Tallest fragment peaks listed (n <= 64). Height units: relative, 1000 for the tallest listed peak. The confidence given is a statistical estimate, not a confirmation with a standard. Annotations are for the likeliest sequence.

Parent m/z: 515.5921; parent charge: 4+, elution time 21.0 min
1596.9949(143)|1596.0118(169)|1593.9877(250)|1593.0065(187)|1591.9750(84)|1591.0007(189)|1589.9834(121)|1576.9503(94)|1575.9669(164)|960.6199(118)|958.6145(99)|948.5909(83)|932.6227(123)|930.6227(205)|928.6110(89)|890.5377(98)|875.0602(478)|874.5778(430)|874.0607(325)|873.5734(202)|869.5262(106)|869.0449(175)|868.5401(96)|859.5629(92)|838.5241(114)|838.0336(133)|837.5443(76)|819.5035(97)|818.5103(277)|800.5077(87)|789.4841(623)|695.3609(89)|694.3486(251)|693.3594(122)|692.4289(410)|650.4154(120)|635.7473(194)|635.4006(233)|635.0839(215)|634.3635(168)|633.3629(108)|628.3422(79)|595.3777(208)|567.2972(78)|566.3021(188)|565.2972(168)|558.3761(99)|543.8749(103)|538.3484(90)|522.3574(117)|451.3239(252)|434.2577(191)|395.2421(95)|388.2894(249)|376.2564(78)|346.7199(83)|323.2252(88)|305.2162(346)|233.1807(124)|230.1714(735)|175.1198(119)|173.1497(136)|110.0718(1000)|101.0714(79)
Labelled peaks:
  305.2162 cleaved tag
  346.7199 y4 2+
  395.2421 y5 2+
  451.3239 y1
  538.3484 y2
  595.3777 y3
  692.4289 y4
  789.4841 y5
  890.5377 y6
  1591.0007 b7-H2O
Likeliest peptide: [TMTpro]-K[TMTpro]K[TMTpro]TPPGSK[TMTpro]
Match probability: 99%
Mods: a TMTpro tag on the N-terminus, a TMTpro tag on K1, a TMTpro tag on K2 and a TMTpro tag on K8; Theoretical neutral mass: 2058.3307 Da; Explained intensity: 20%; Bond coverage: 6 of 7; Protein: AP-3 complex subunit beta-2 (Ap3b2, Q9JME5)

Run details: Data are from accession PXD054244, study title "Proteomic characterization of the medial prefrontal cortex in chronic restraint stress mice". The biological material was derived from Mus musculus. Sample details: material: medial prefrontal cortex. Cleaved with trypsin. Run on Orbitrap Fusion Lumos.